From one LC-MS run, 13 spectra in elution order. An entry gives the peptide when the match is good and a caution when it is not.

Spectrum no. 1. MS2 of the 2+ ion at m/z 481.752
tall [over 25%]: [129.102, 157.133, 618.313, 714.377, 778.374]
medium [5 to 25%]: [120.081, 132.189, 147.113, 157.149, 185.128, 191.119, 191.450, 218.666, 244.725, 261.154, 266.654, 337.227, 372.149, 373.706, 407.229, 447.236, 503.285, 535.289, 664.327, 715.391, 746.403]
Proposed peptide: AINEQM[Oxidation]LK (prob. 99%)
Observed mass: 961.489 Da
Peak labels: [(129.102, "y1-H2O"), (147.113, "y1"), (157.133, "a2"), (185.128, "b2"), (372.149, "NEQ internal"), (407.229, "y3"), (535.289, "y4"), (664.327, "y5"), (714.377, "y6-CH4SO"), (778.374, "y6")]

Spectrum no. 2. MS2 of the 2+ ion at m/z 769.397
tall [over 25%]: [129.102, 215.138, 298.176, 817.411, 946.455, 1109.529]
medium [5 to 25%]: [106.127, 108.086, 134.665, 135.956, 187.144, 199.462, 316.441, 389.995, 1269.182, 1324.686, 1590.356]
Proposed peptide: ITTIYEGTNEIQR (prob. 90%)
Observed mass: 1536.779 Da
Peak labels: [(187.144, "a2"), (215.138, "b2"), (298.176, "b3-H2O"), (817.411, "y7"), (946.455, "y8"), (1109.529, "y9")]

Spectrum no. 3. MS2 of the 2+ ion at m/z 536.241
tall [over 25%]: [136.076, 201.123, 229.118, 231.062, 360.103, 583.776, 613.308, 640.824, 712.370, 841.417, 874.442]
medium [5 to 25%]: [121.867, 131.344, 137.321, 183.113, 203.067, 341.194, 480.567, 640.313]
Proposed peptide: DDEVYFGAR (prob. 90%)
Observed mass: 1070.467 Da
Peak labels: [(136.076, "immonium Y"), (201.123, "EV-CO internal"), (203.067, "a2"), (229.118, "EV internal"), (231.062, "b2"), (360.103, "b3"), (613.308, "y5"), (712.370, "y6"), (841.417, "y7")]

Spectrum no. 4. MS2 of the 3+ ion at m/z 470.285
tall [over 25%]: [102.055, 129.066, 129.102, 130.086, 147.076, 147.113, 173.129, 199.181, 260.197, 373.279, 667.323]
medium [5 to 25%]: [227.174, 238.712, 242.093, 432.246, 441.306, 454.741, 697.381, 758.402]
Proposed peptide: KHFDLRPAAIIK (prob. 90%)
Observed mass: 1407.833 Da
Peak labels: [(129.102, "y1-H2O"), (130.086, "y1-NH3"), (147.113, "y1"), (260.197, "y2"), (373.279, "y3"), (441.306, "y8 2+")]

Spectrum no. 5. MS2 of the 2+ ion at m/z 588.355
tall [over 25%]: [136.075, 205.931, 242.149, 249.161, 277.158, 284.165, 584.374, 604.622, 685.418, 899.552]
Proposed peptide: IYTLTPVIQK (prob. 90%)
Observed mass: 1174.695 Da
Peak labels: [(136.075, "immonium Y"), (242.149, "IQ internal"), (249.161, "a2"), (277.158, "b2"), (584.374, "y5"), (685.418, "y6"), (899.552, "y8")]

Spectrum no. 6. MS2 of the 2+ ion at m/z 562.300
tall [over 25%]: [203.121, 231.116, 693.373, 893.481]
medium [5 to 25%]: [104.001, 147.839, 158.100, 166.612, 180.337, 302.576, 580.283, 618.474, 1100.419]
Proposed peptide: MVSLLNQYR (prob. 90%)
Observed mass: 1122.585 Da
Peak labels: [(203.121, "a2"), (231.116, "b2"), (580.283, "y4"), (693.373, "y5"), (893.481, "y7")]

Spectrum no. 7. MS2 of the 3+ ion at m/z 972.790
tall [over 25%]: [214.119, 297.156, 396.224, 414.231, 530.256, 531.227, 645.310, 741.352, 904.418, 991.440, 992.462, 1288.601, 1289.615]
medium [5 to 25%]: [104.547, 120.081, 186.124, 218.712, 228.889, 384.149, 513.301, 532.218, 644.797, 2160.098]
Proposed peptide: NVTVVAEQEQPDGNFPTVSYPNPEER (prob. 90%)
Observed mass: 2915.348 Da
Peak labels: [(120.081, "immonium F"), (186.124, "a2"), (214.119, "b2"), (297.156, "b3-H2O"), (384.149, "PDGN internal"), (396.224, "b4-H2O"), (414.231, "b4"), (513.301, "b5"), (530.256, "y4"), (741.352, "y6"), (904.418, "y7"), (991.440, "y8"), (1288.601, "y11"), (1289.615, "y11 iso1")]

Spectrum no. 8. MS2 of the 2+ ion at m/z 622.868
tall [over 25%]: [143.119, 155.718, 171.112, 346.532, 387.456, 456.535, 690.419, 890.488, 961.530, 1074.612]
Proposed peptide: AVLAAEPLYGLK (prob. 90%)
Observed mass: 1243.721 Da
Peak labels: [(143.119, "a2"), (171.112, "b2"), (690.419, "y6"), (890.488, "y8"), (961.530, "y9"), (1074.612, "y10")]

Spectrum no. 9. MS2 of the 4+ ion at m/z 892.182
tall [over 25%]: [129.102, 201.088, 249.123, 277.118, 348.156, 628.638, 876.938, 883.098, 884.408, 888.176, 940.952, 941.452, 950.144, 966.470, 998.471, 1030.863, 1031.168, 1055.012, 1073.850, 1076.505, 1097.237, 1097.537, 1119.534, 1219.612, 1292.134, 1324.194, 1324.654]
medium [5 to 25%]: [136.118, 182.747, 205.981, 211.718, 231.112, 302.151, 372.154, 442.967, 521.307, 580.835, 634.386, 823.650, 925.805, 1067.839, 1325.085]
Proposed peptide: EFAENEAKPIAQEIDEEERFPQETVDKM[Oxidation]VK (prob. 90%)
Observed mass: 3564.699 Da
Peak labels: [(129.102, "y1-H2O"), (249.123, "a2"), (277.118, "b2"), (348.156, "b3"), (521.307, "y4"), (883.098, "y22 3+"), (925.805, "y23 3+"), (940.952, "y15 2+"), (941.452, "y15 2+ iso1"), (966.470, "y16-CH4SO 2+"), (998.471, "y16 2+"), (1055.012, "y17 2+"), (1119.534, "y18 2+")]

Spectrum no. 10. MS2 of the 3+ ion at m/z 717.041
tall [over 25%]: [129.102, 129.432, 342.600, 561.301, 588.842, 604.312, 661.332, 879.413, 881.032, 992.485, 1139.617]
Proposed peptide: LREDLGGTITTLSMGPMQTK (prob. 60%)
Observed mass: 2148.101 Da
Peak labels: [(129.102, "y1-H2O"), (604.312, "y5"), (661.332, "y6"), (879.413, "y8"), (992.485, "y9"), (1139.617, "b11-H2O")]

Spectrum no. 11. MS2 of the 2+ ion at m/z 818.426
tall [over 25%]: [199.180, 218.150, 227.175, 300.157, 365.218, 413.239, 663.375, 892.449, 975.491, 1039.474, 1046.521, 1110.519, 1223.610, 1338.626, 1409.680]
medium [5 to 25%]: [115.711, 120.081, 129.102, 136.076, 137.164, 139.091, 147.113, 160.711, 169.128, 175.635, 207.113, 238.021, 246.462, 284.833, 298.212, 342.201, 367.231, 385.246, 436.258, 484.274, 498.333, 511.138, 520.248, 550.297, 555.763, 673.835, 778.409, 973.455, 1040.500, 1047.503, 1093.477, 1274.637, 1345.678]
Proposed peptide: ILADLAM[Oxidation]NDINAFAK (prob. 99%)
Observed mass: 1634.837 Da
Peak labels: [(120.081, "immonium F"), (129.102, "y1-H2O"), (147.113, "y1"), (199.180, "a2"), (218.150, "y2"), (227.175, "b2"), (298.212, "b3"), (300.157, "LAD internal"), (365.218, "y3"), (385.246, "a4"), (413.239, "b4"), (436.258, "y4"), (520.248, "y9 2+"), (550.297, "y5"), (555.763, "y10 2+"), (663.375, "y6"), (778.409, "y7"), (892.449, "y8"), (973.455, "b9"), (975.491, "y9-CH4SO"), (1039.474, "y9"), (1046.521, "y10-CH4SO"), (1110.519, "y10"), (1223.610, "y11"), (1274.637, "y12-CH4SO"), (1338.626, "y12"), (1345.678, "y13-CH4SO"), (1409.680, "y13")]

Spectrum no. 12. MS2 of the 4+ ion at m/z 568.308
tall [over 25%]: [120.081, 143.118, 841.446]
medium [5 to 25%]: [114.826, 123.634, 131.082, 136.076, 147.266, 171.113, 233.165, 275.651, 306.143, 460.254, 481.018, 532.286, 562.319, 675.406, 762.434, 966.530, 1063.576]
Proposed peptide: GISAFIVEKDFPGFSIGTKEK (prob. 90%)
Observed mass: 2269.203 Da
Peak labels: [(120.081, "immonium F"), (143.118, "a2"), (171.113, "b2"), (306.143, "SAF internal"), (532.286, "y10 2+"), (562.319, "y5"), (675.406, "y6"), (762.434, "y7"), (841.446, "y15 2+"), (966.530, "y9"), (1063.576, "y10")]

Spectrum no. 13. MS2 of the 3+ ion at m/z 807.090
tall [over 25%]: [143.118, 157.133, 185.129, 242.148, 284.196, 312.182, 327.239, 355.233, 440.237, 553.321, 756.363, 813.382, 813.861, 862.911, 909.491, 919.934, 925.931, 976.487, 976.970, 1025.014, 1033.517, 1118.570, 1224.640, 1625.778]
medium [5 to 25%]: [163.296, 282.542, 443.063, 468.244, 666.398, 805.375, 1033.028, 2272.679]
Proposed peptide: AIGIILNVDGDNSDLNELLQHR (prob. 99%)
Observed mass: 2418.248 Da
Peak labels: [(157.133, "a2"), (185.129, "b2"), (242.148, "b3"), (284.196, "IGI internal"), (312.182, "y2"), (327.239, "a4"), (355.233, "b4"), (440.237, "y3"), (553.321, "y4"), (666.398, "y5"), (813.382, "y14 2+"), (862.911, "y15 2+"), (909.491, "y7"), (919.934, "y16 2+"), (976.487, "y17 2+"), (1033.028, "y18 2+"), (1224.640, "y10"), (1625.778, "y14")]

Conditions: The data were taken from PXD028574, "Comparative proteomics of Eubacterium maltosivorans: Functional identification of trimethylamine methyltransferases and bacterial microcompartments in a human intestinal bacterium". Species sampled: Eubacterium maltosivorans. Cell pellets were sonicated, reduced (DTT), denatured (urea), alkylated (acrylamide), cleaned up by PAC on speedbeads, trypsin-digested overnight; peptides analysed by nanoLC-MS/MS on an Orbitrap Exploris 480. Protein cleavage by trypsin. The spectra come from Orbitrap Exploris 480, and fragmentation was by HCD.